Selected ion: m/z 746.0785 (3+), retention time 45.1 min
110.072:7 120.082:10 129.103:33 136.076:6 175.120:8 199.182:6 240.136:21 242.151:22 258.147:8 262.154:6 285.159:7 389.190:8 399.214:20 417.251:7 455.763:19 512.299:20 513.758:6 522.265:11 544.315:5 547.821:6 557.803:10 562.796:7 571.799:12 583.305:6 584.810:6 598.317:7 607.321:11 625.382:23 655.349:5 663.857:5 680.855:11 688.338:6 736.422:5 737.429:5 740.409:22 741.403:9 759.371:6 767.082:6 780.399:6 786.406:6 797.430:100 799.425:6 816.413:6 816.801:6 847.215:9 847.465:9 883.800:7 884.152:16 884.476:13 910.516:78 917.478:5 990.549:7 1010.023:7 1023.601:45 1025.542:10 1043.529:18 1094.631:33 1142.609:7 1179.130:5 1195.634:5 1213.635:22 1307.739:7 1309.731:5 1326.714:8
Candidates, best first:
* EKMGQLAGLNVAIIGDILHSR at M+1 - very likely
Chemical formula: C97H167N29O29S
Calculated mass: 2234.2205 Da
Matched intensity: 57%
Backbone bonds with an ion: 13 of 20
Residues whose order the peaks leave open: E1-K2, G4-L9, N10-V11
Ion assignments: y1 +R 175.120, y2 +S 262.154, y3 +H 399.214, y4 +L 512.299, y5 +I 625.382, y6 +D 740.409, y7 +G 797.430, y8 +I 910.516, y8^2+ 455.763, y9 +I 1023.601, y10 +A 1094.631, y10^2+ 547.821, y12 +NV 1307.739, b2 +EK 258.147, b3 +M 389.190, y7-NH3 780.399, b2-H2O 240.136, b11-NH3^2+ 562.796, b12-NH3 1195.634, b12-NH3^2+ 598.317, internal QL 242.151, internal GLN 285.159, immonium H 110.072

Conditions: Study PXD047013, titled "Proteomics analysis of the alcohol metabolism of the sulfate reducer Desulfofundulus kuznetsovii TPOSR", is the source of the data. Organism: Desulfofundulus sp. TPOSR. Experimental condition: strain: TPOSR (DSM 110707); genome: GCF_011393055.1; material: cells; treatment: lactate (20 mM) as electron donor; time: mid-exponential phase. The digest was prepared with trypsin. For these measurements the instrument was Orbitrap Exploris 480 and fragmentation was done by HCD.